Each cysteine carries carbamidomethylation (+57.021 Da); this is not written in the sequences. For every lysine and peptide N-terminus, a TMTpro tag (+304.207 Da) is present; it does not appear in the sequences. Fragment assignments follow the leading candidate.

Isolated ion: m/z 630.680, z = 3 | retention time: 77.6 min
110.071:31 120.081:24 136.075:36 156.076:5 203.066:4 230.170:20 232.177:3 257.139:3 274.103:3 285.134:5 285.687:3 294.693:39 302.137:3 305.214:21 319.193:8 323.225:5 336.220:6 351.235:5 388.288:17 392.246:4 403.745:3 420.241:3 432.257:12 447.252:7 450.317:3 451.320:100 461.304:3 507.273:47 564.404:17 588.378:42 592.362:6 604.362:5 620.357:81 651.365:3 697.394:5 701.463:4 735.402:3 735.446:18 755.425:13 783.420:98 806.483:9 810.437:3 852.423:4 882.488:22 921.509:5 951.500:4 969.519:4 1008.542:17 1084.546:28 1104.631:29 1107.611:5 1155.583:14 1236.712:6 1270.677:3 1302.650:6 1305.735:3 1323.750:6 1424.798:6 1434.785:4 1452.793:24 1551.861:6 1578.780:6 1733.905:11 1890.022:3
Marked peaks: 451.320: y(1) | 588.378: y(2) | 294.693: y(2)^2 | 735.446: y(3) | 806.483: y(4) | 403.745: y(4)^2 | 921.509: y(5) | 1008.542: y(6) | 1107.611: y(7) | 1270.677: y(8) | 392.246: b(1) | 507.273: b(2) | 620.357: b(3) | 783.420: b(4) | 882.488: b(5) | 969.519: b(6) | 1084.546: b(7) | 1155.583: b(8) | 1302.650: b(9) | 592.362: a(3) | 755.425: a(4) | 1890.022: prec | 203.066: int. SD | 257.139: int. FH-CO | 274.103: int. SDA | 285.134: int. FH | 302.137: int. VSD | 110.071: Imm-H | 120.081: Imm-F | 136.075: Imm-Y | 305.214: whole tag
Possible peptides:
* SDLYVSDAFHK (confidence 0.99)
Modified residues: only the fixed ones | Theoretical neutral mass: 1889.0180 Da | Share of listed intensity explained: 74% | Backbone bonds with an ion: 10 of 10 | Order not fixed by the main ion series: none

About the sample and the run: Sample: Mus musculus. Sample conditions: material: chondrocytes; extract: total protein (unenriched); fraction: 05. Digestion enzyme: trypsin. The mass spectrometer was Orbitrap Fusion Lumos.